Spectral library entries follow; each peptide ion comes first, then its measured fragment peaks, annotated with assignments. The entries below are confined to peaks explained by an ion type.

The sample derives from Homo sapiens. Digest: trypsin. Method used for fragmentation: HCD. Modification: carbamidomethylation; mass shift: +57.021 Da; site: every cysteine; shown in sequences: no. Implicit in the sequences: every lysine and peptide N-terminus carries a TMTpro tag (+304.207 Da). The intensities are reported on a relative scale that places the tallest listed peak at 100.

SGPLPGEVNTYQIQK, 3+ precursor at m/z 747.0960
136.075 29 imm. Y
284.124 30 int(PGE)
297.155 4 int(VNT-H2O)
305.215 13 cleaved tag
315.166 4 int(VNT)
361.149 2 int(NTY-H2O)
379.160 3 int(NTY)
383.192 12 int(PGEV)
392.248 8 b1
449.270 11 b2
451.321 41 y1
497.234 7 int(PGEVN)
546.323 3 b3
561.371 5 y2-H2O
562.354 14 y2-NH3
579.380 43 y2
631.411 32 a4
659.406 100 b4
692.464 25 y3
802.513 3 y4-H2O
803.495 9 y4-NH3
813.484 6 b6
820.522 12 y4
914.525 4 a7
942.522 30 b7
983.583 4 y5
984.587 4 y5 M+1
1041.596 11 b8
1155.635 2 b9
Probability correct: 0.90

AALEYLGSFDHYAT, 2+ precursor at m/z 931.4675
110.071 100 imm. H
120.081 12 imm. F
136.075 23 imm. Y
143.118 3 int(LG-CO)
171.113 3 int(LG)
207.112 3 int(SF-CO)
225.098 9 int(DH-CO)
235.107 4 int(SF)
253.093 8 int(DH)
263.102 3 int(FD)
273.134 7 int(HY-CO)
301.129 10 int(HY)
305.215 6 cleaved tag
336.155 1 y3-H2O
348.258 4 a1
350.134 2 int(SFD)
372.166 4 int(HYA)
376.253 12 b1
400.162 3 int(FDH)
407.156 3 int(GSFD)
416.156 5 int(DHY)
447.289 13 b2
487.192 3 int(SFDH)
491.223 5 y4
532.378 2 a3
560.373 15 b3
661.422 3 a4
689.415 44 b4
754.888 10 b11^2
824.484 6 a5
836.416 2 b12^2
852.478 41 b5
871.937 2 b13^2
897.372 2 y8
937.568 2 a6
965.562 18 b6
1010.453 1 y9
1022.584 11 b7
1081.621 2 a8
1091.606 5 b8-H2O
1109.617 7 b8
1228.688 1 a9
1238.673 3 b9-H2O
1256.684 2 b9
1371.710 27 b10
Probability correct: 0.99

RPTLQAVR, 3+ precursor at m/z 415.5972
112.087 19 imm. R-NH3
143.118 4 int(AV-CO)
157.108 6 y1-H2O
158.092 18 y1-NH3
171.112 13 int(AV)
175.119 79 y1
181.097 4 int(PT-H2O)
199.108 4 int(PT)
231.162 12 b1^2
242.150 5 int(LQ)
257.160 10 y2-NH3
271.176 4 b2-NH3^2
274.187 6 y2
305.215 6 cleaved tag
321.699 4 b3-NH3^2
328.197 4 y3-NH3
345.224 14 y3
386.754 5 b4^2
392.738 8 y7^2
409.594 4 precursor-H2O^3
440.251 4 int(PTLQ)
442.273 3 b5-NH3^2
450.783 25 b5^2
455.271 4 y4-H2O
456.253 8 y4-NH3
473.282 27 y4
486.301 21 b6^2
511.288 3 int(PTLQA)
535.839 6 b7^2
586.365 20 y5
642.391 13 b3-NH3
687.413 15 y6
755.474 4 b4-NH3
766.455 4 y7-H2O
767.443 7 y7-NH3
784.465 100 y7
943.604 3 a6
971.595 4 b6
Probability correct: 0.99